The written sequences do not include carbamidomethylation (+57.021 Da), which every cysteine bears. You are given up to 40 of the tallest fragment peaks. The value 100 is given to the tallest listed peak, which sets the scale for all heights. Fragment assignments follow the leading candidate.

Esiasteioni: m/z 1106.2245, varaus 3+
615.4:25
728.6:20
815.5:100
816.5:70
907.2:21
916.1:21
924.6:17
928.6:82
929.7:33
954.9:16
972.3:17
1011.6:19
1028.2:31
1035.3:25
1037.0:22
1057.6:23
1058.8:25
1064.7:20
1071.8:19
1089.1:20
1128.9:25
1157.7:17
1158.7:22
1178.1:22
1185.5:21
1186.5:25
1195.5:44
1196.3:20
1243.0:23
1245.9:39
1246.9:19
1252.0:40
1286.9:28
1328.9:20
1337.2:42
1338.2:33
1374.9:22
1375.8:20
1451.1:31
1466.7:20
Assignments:
- 615.4: y5
- 728.6: y6
- 815.5: y7
- 907.2: y16 2+
- 928.6: y8
- 929.7: y8 13C
- 972.3: b18 2+
- 1057.6: y9
- 1128.9: y20 2+
- 1158.7: y10
- 1185.5: y21 2+
- 1195.5: b22 2+
- 1245.9: y11
- 1246.9: y11 13C
- 1252.0: b23 2+
- 1337.2: y24 2+
- 1374.9: y12
- 1375.8: y12 13C
Peptide: NDGMNISDTLIKDSPLDIESTEISINNLVR (0.90)
Modifications: none | Elemental formula: C139H234N38O53S | Theoretical neutral mass: 3315.6504 Da | Precursor error: +0.4 ppm | Explained intensity: 53% | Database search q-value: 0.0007 | Neutral mass: 3315.652 Da | Order taken from the database: N1-I6, S7-T9, I11-S14, P15-I18, N26-R30

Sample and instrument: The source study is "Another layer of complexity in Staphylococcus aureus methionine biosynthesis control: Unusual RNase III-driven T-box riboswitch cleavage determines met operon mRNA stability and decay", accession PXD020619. Origin (species): Staphylococcus aureus subsp. aureus str. Newman. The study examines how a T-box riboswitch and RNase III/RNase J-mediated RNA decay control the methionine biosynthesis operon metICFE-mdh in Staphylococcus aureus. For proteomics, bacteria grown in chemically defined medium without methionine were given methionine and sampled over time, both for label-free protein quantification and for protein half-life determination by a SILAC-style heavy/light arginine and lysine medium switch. Digestion protease: trypsin. MS2 resolution: low (0.5 m/z tolerance).